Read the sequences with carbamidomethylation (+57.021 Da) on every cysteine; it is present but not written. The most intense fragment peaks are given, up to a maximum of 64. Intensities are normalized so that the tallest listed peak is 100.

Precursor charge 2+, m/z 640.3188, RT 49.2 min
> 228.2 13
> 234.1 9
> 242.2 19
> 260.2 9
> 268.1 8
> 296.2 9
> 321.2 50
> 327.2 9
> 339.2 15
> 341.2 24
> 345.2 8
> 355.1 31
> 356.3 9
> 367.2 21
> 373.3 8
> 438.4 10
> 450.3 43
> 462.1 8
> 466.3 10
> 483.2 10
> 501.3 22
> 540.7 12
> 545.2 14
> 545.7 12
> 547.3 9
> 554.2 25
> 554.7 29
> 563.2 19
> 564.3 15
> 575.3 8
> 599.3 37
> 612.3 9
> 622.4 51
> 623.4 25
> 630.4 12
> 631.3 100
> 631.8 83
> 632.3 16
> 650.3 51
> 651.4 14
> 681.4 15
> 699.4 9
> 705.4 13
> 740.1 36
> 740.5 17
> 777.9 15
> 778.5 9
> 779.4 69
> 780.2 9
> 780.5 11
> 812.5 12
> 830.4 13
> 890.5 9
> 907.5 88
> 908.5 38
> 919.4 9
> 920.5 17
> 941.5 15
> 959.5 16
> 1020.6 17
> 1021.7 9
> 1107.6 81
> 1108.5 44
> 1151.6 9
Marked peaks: y2 (234.1) | b3-H2O (242.2) | b3 (260.2) | y3 (321.2) | a4 (345.2) | b4 (373.3) | y4 (450.3) | b5 (501.3) | y5 (563.2) | b6-H2O (612.3) | b6 (630.4) | prec-H2O++ (631.3) | y6 (650.3) | y6 isotope (651.4) | b7-H2O (699.4) | y7 (779.4) | b8-H2O (812.5) | b8 (830.4) | y8 (907.5) | y8 isotope (908.5) | b9-H2O (941.5) | b9 (959.5) | y9 (1020.6) | y9 isotope (1021.7) | y10 (1107.6) | y10 isotope (1108.5)
Top candidate: TASLQESLESSK (0.99)
Mods: none
Molecular formula: C52H90N14O23
Share of listed intensity explained: 54%
From protein: Uncharacterized protein (AB1Y20_010673, A0AB34IS24)

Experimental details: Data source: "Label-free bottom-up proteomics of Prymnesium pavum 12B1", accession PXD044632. Sample species: Prymnesium parvum. Recorded for this sample: strain: 12B1; material: lyophilized cell pellet; extract: tryptic peptides (urea/SDS lysate). The proteins underwent trypsin digestion. Acquired on Orbitrap Fusion with CID. Fragments were measured at unit resolution, so match them within 0.5 m/z.